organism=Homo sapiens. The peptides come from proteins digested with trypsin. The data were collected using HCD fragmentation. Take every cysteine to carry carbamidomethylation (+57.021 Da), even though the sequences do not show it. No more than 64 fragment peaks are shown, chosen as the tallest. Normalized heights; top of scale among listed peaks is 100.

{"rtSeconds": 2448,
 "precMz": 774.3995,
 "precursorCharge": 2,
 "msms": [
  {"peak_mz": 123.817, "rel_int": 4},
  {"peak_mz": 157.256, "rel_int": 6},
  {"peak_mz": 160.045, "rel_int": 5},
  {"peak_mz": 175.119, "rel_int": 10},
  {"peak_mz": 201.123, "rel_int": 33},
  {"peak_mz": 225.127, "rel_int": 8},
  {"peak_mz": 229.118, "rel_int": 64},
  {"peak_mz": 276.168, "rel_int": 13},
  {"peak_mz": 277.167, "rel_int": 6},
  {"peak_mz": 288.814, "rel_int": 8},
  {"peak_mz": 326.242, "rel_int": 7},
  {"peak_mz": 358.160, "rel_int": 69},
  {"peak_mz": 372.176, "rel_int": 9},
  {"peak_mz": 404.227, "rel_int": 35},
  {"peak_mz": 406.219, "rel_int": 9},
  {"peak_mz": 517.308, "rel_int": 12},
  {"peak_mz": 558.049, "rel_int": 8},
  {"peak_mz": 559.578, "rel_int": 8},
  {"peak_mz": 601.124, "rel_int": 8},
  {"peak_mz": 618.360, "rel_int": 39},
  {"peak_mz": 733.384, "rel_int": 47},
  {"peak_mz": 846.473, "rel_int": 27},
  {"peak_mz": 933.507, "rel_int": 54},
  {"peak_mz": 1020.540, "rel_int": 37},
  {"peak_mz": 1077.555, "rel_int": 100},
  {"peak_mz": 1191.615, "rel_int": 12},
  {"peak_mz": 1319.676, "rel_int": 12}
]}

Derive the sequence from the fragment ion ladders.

The precursor has m/z 774.3995 and charge 2+, which gives a neutral mass of 1546.784 Da.

From the C-terminus, the y series, with water plus one proton (19.018) as its origin:
y1 175.119: +156.101 = R
y2 276.168: +101.049 = T
y3 404.227: +128.059 = Q
y4 517.308: +113.081 = L/I
y5 618.360: +101.052 = T
y6 733.384: +115.024 = D
y7 846.473: +113.089 = L/I
y8 933.507: +87.034 = S
y9 1020.540: +87.033 = S
y10 1077.555: +57.015 = G
y12 1319.676: +242.121 = a gap that could be E + L/I, or K + N, or N + Q
From the last y ion to the intact peptide (MH+): 228.12 = a gap that could be D + L/I, or E + V

b ladder, starting at 1.007 for a proton, read from the N-terminus:
b2 229.118: +228.111 = a gap that could be D + L/I, or E + V, or M + P
b3 358.160: +129.042 = a gap consistent with E

Between the cleavages of b 358.160 and y 1077.555, by the precursor mass: 113.08 = L/I

These steps get as far as [228.111 Da][129.042 Da]LGSSLDTLQTR, leaving the gaps open. L = Leu or Ile.

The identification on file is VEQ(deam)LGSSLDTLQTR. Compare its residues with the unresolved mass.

- VE: calculated 228.111, observed 228.111
- Q(deam): calculated 129.043, observed 129.042
Total: 1546.784 Da calculated, 1546.784 Da from the precursor.

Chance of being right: 99%
What each peak is: 175.119 -> y1; 201.123 -> a2; 229.118 -> b2; 276.168 -> y2; 358.160 -> b3; 372.176 -> internal-EQ(deam)L; 404.227 -> y3; 517.308 -> y4; 618.360 -> y5; 733.384 -> y6; 846.473 -> y7; 933.507 -> y8; 1020.540 -> y9; 1077.555 -> y10; 1319.676 -> y12